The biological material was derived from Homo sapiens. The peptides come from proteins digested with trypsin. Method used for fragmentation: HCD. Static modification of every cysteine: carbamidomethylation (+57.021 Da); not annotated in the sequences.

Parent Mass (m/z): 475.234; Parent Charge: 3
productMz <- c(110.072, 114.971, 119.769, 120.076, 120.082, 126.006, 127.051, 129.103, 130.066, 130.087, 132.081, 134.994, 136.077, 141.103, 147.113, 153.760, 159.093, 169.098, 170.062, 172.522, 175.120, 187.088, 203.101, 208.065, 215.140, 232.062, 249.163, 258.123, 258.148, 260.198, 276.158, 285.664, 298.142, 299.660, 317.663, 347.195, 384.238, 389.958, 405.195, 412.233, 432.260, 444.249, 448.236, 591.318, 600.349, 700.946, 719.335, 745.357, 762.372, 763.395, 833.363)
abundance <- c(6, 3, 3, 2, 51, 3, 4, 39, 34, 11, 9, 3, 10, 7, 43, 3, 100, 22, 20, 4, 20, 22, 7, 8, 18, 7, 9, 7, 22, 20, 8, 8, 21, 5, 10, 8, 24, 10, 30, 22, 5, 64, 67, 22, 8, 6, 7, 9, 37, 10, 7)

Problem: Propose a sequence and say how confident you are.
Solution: RTM[Oxidation]AWGNFPAEK [firm, 99%]

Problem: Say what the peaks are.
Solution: 120.082 (imm(F)), 129.103 (y1-18), 130.087 (y1-17), 141.103 (internal PA-28), 147.113 (y1), 159.093 (imm(W)), 169.098 (internal PA), 203.101 (b3^2+), 258.148 (y2-18), 276.158 (y2), 298.142 (internal PAE), 347.195 (y3), 405.195 (b3), 412.233 (b4-64), 444.249 (y4), 591.318 (y5), 719.335 (b6), 745.357 (y7-17)

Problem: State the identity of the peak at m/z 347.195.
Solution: The peak at m/z 347.195 is assigned to y3, which represents the last 3 residues (AEK), charge 1+.

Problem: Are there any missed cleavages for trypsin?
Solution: Yes: after R1 (1 in all).